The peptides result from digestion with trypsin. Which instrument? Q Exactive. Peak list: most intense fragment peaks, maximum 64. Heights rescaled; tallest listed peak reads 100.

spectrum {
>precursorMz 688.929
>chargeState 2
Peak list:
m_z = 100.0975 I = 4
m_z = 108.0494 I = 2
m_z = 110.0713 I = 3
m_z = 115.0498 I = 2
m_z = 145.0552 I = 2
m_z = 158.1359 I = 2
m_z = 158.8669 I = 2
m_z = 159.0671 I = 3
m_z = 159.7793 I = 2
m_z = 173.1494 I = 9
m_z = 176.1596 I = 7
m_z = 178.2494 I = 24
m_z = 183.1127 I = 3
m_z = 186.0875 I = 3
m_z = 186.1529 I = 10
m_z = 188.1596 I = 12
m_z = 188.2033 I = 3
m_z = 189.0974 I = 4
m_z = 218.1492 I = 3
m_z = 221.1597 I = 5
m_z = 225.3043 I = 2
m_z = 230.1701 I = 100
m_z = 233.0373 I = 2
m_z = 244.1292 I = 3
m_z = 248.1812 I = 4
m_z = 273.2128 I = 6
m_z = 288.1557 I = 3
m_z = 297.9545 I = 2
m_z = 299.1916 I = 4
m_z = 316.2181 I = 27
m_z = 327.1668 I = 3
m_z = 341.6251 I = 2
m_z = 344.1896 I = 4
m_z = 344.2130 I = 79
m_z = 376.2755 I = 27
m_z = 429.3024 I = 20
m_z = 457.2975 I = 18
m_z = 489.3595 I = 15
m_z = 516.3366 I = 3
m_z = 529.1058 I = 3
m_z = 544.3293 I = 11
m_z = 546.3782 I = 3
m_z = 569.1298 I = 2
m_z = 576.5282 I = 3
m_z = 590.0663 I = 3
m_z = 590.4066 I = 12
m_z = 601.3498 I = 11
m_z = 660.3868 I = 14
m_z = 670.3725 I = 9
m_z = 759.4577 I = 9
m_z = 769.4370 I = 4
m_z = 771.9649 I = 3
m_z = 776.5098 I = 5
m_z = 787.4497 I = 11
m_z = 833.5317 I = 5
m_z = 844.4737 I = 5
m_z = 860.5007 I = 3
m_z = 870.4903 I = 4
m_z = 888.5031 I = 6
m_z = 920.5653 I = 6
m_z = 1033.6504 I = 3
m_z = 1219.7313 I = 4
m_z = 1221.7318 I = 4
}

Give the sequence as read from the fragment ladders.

The precursor is at m/z 688.929, its charge is 2+, and its neutral mass is 1375.843 Da.

Stepping through the y ions from the C-terminus, beginning from water plus a proton (19.018):
y1 376.2755: +357.2577 = K(+229.16)
y2 489.3595: +113.0840 = L/I
y3 590.4066: +101.0471 = T
y5 776.5098: +186.1032 = tentatively S + V, order unknown
y6 833.5317: +57.0219 = G
y7 920.5653: +87.0336 = S
y8 1033.6504: +113.0851 = L/I
From the last y ion up to MH+: 343.20 = N with the terminal +229.16

b ladder from the N-terminus, baseline proton = 1.007:
b1 344.2130: +343.2057 = N with the terminal +229.16
b2 457.2975: +113.0845 = L/I
b3 544.3293: +87.0318 = S
b4 601.3498: +57.0205 = G
b6 787.4497: +186.0999 = tentatively S + V, order unknown
b7 888.5031: +101.0534 = T
Gap between the last b ion and the whole peptide (MH+, less water): 470.34 = tentatively K(+229.16) + L/I, order unknown

Sequence with mass gaps: (+229.16)-NLSG<gap 186.0999>TLK(+229.16). Each L may be isoleucine.

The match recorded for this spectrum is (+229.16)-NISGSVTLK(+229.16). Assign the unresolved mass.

186.0999 = SV (calculated 186.100)
The peptide's calculated mass is 1375.844 Da.

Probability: 99%
Peak assignments: 376.2755 y1, 489.3595 y2, 590.4066 y3, 776.5098 y5, 833.5317 y6, 920.5653 y7, 1033.6504 y8, 344.2130 b1, 457.2975 b2, 544.3293 b3, 601.3498 b4, 787.4497 b6, 888.5031 b7, 670.3725 b5-H2O, 769.4370 b6-H2O, 870.4903 b7-H2O, 316.2181 a1, 429.3024 a2, 516.3366 a3, 759.4577 a6, 860.5007 a7, 244.1292 int. GSV, 288.1557 int. SVT, 230.1701 intact tag